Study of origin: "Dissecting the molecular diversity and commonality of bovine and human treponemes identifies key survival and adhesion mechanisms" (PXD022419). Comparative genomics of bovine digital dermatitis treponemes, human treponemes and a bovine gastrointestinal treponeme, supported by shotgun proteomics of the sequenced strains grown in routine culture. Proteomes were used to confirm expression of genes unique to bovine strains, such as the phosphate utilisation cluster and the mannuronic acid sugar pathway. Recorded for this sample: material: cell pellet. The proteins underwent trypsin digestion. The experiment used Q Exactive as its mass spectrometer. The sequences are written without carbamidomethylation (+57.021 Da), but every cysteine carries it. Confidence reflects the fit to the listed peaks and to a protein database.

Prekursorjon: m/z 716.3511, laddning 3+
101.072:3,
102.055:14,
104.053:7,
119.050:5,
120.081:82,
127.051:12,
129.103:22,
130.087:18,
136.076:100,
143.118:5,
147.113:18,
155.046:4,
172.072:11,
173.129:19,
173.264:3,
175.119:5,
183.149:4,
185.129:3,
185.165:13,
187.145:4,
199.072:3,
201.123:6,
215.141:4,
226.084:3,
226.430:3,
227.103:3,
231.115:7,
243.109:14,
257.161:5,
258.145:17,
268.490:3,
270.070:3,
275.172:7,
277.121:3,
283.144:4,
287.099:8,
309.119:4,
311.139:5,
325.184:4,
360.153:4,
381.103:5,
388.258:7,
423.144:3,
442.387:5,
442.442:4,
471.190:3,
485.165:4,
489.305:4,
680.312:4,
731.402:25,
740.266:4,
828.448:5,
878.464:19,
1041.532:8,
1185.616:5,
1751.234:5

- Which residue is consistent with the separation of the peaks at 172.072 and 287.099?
  For a gap of 115.027, the match is aspartate (D), with residue mass 115.027.

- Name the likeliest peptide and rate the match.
  GNDEFTELSIYFNQTIQK [confident]

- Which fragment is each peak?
  m/z 101.072: imm(Q)
m/z 102.055: imm(E)
m/z 120.081: imm(F)
m/z 129.103: y1-18
m/z 130.087: y1-17
m/z 136.076: imm(Y)
m/z 147.113: y1
m/z 155.046: b2-17
m/z 172.072: b2
m/z 173.129: int(LS-28)
m/z 187.145: int(TI-28)
m/z 201.123: int(LS)
m/z 215.141: int(TI)
m/z 243.109: int(NQ)
m/z 257.161: y2-18
m/z 258.145: y2-17
m/z 270.070: b3-17
m/z 275.172: y2
m/z 277.121: int(EF)
m/z 283.144: int(YF-28)
m/z 287.099: b3
m/z 311.139: int(YF)
m/z 388.258: y3
m/z 489.305: y4
m/z 731.402: y6
m/z 878.464: y7
m/z 1041.532: y8

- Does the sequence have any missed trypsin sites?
  It has none.

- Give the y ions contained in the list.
  y1, y2, y3, y4, y6, y7 and y8.